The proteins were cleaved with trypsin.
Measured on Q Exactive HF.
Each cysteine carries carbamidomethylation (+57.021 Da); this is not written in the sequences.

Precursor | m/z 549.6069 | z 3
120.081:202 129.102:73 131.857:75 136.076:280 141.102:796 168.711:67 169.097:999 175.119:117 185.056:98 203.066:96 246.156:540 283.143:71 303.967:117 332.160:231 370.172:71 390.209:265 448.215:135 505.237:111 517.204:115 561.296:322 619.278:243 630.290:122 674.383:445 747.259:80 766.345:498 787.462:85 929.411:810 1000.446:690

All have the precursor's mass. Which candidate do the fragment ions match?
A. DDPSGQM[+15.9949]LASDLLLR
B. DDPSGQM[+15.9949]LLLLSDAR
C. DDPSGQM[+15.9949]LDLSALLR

Best fit: B

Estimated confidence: 0.99
Annotation:
175.119 y1
203.066 a2
246.156 y2
370.172 internal PSGQ
448.215 y4
517.204 internal PSGQM[+15.9949]
561.296 y5
630.290 internal PSGQM[+15.9949]L
674.383 y6
747.259 b7
787.462 y7